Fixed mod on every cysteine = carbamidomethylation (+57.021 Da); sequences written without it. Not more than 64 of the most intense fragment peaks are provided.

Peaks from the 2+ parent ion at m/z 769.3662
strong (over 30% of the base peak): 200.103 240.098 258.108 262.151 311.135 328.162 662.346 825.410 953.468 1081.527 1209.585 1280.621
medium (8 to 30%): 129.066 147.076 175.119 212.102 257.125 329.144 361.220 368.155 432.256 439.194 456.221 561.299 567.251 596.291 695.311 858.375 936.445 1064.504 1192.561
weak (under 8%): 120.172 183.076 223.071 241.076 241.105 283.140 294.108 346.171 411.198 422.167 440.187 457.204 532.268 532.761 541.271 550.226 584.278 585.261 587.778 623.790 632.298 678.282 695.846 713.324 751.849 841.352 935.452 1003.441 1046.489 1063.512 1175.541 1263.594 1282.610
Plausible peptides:
1) EQAQQQYTEAVSR, near certain
Theoretical neutral mass: 1536.7168 Da | Cleavages seen: 11 of 12 | Order taken from the database: E1-Q2
Identified fragments:
175.119,y1
200.103,int(QA)
240.098,b2-H2O
257.125,int(QQ)
258.108,b2
262.151,y2
311.135,b3-H2O
328.162,int(QAQ)
329.144,b3
361.220,y3
432.256,y4
439.194,b4-H2O
456.221,int(QAQQ)
457.204,b4
541.271,y9²⁺
561.299,y5
567.251,b5-H2O
585.261,b5
596.291,y10-H2O²⁺
632.298,y11-NH3²⁺
662.346,y6
695.311,b6-H2O
695.846,y12-H2O²⁺
713.324,b6
825.410,y7
858.375,b7-H2O
935.452,y8-H2O
936.445,y8-NH3
953.468,y8
1063.512,y9-H2O
1064.504,y9-NH3
1081.527,y9
1192.561,y10-NH3
1209.585,y10
1263.594,y11-NH3
1280.621,y11

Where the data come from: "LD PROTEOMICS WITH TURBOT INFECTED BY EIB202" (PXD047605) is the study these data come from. Material from Scophthalmus maximus was analysed. Recorded for this sample: material: liver lipid droplets; time: 48 hours post-injection; treatment: PBS injection (control). Protease used: trypsin. Fragment spectra were generated by HCD and measured on Q Exactive HF.